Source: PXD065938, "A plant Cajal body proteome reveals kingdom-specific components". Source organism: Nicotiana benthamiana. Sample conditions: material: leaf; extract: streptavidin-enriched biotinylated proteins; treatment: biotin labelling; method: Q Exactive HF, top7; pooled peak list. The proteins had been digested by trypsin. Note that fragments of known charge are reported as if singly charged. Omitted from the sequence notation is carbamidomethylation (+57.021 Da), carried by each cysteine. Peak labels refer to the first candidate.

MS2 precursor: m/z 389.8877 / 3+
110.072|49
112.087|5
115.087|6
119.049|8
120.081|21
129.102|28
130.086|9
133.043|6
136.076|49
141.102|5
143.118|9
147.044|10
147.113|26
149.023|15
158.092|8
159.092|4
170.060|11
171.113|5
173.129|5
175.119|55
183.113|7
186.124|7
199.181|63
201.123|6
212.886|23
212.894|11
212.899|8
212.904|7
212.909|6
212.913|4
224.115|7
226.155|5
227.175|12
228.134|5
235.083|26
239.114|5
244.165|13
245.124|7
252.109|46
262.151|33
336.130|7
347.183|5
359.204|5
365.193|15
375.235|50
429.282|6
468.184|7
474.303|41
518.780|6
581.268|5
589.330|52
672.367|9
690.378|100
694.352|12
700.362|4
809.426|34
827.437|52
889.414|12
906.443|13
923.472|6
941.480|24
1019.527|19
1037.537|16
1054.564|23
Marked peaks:
- 175.119: y1
- 262.151: y2
- 375.235: y3
- 474.303: y4
- 589.330: y5
- 690.378: y6
- 827.437: y7
- 941.480: y8
- 1054.564: y9
- 227.175: b2
- 694.352: b6
- 158.092: y1-NH3
- 245.124: y2-NH3
- 672.367: y6-H2O
- 809.426: y7-H2O
- 923.472: y8-H2O
- 1037.537: y9-NH3
- 518.780: y9-H2O++
- 199.181: a2
- 173.129: internal LS-CO
- 183.113: internal LS-H2O
- 201.123: internal LS
- 224.115: internal NH-CO
- 228.134: internal LN
- 239.114: internal HT
- 252.109: internal NH
- 365.193: internal LNH
- 468.184: internal NHTD
- 110.072: H immonium
- 112.087: R-NH3 immonium
First choice: LLNHTDVLSR
Assignment confidence: 0.99
Modifications: none | Chemical formula: C50H86N16O16 | Calculated mass: 1166.6408 Da | Precursor mass error: +0.4 ppm | Backbone bonds with an ion: 9 of 9 | Measured neutral mass: 1166.641 Da